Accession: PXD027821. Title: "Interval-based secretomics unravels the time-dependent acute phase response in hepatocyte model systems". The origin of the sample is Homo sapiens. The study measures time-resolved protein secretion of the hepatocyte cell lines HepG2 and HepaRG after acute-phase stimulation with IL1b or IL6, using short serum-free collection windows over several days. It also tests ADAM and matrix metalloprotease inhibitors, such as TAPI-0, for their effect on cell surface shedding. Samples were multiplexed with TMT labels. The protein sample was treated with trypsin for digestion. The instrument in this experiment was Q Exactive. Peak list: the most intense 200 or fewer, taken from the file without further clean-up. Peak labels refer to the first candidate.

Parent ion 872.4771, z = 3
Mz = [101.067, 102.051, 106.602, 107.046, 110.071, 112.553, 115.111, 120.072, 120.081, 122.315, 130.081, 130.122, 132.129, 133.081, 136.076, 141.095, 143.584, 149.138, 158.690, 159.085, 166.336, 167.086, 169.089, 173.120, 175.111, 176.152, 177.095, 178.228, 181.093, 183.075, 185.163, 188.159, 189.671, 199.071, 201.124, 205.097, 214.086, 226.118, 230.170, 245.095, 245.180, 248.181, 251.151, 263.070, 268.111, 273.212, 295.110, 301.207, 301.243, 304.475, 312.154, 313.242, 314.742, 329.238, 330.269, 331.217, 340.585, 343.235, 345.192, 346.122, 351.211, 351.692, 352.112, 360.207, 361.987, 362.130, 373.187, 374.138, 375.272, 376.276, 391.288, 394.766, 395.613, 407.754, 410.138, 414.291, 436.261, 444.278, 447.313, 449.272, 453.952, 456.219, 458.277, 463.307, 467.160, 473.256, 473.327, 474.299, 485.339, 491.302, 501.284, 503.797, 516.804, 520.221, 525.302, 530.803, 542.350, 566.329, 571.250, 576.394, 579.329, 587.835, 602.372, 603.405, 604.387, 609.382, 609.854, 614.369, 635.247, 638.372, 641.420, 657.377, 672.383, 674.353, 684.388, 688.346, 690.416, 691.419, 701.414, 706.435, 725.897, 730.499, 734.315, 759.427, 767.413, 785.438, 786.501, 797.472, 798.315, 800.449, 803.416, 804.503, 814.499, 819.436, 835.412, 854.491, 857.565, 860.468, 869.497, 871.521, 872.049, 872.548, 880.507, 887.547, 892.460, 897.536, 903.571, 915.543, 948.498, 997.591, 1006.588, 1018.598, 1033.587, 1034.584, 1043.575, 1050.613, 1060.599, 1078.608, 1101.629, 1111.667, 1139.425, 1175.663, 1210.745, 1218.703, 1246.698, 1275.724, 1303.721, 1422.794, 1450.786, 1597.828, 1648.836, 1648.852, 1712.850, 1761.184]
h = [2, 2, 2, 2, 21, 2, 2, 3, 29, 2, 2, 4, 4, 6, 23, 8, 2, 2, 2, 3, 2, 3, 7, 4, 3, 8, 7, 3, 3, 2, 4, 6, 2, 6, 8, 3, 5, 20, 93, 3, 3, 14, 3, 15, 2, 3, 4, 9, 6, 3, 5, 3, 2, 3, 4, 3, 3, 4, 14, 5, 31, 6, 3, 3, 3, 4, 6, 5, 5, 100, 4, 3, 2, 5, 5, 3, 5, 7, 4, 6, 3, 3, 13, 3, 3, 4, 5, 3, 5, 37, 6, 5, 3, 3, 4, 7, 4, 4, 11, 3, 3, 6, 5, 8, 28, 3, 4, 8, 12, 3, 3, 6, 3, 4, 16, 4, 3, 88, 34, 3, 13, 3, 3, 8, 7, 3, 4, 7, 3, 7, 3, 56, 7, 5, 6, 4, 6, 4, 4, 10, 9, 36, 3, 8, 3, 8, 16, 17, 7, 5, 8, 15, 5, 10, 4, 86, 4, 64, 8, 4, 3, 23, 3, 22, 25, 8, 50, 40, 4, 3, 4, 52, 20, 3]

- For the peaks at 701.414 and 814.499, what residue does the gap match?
  The distance between the peaks is 113.085, which fits the residue mass of leucine or isoleucine (L/I), 113.084.

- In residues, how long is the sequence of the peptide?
  A total of 19 residues.

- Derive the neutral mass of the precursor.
  It is 2614.409 Da, since (m/z − 1.00728) × 3 gives that value.

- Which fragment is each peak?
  {"376.276": "y1+ +K(tmt)", "491.302": "y2+ +D", "604.387": "y3+ +I", "691.419": "y4+ +S", "804.503": "y5+ +I", "903.571": "y6+ +V", "1018.598": "y7+ +D", "329.238": "b1+ +(tmt)-V", "485.339": "b2+ +R", "701.414": "b4+ +TD", "351.211": "b4++", "814.499": "b5+ +I", "407.754": "b5++", "915.543": "b6+ +T", "458.277": "b6++", "1078.608": "b7+ +Y", "1175.663": "b8+ +P", "1246.698": "b9+ +A", "1303.721": "b10+ +G", "1450.786": "b11+ +F", "725.897": "b11++", "1597.828": "b12+ +M(ox)", "1712.850": "b13+ +D", "501.284": "y7-NH3++", "1101.629": "y8-CH4SO+", "892.460": "y14-H2O++", "684.388": "b4-NH3+", "797.472": "b5-NH3+", "897.536": "b6-H2O+", "449.272": "b6-H2O++", "1060.599": "b7-H2O+", "530.803": "b7-H2O++", "579.329": "b8-H2O++", "1648.852": "b13-CH4SO+", "301.243": "a1+", "786.501": "a5+", "887.547": "a6+", "1050.613": "a7+", "1218.703": "a9+", "1275.724": "a10+", "1422.794": "a11+", "201.124": "int. IS", "205.097": "int. GF", "226.118": "int. PAG", "263.070": "int. M(ox)D", "295.110": "int. FM(ox)", "373.187": "int. PAGF", "410.138": "int. FM(ox)D", "467.160": "int. GFM(ox)D", "520.221": "int. PAGFM(ox)", "635.247": "int. PAGFM(ox)D", "120.081": "imm(F)", "136.076": "imm(Y)", "230.170": "intact tag"}

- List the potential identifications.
  (tmt)-VRTDITYPAGFM(ox)DVISIDK(tmt) (near certain, 99%)

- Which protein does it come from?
  Small ribosomal subunit protein eS4, X isoform (RPS4X, P62701), residues 76 to 94.

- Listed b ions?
  b1, b2, b4, b5, b6, b7, b8, b9, b10, b11, b12 and b13.

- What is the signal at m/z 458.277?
  The identity of the m/z 458.277 peak is b6++: the first 6 residues (VRTDIT), charge 2+.

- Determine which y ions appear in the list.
  y1, y2, y3, y4, y5, y6 and y7.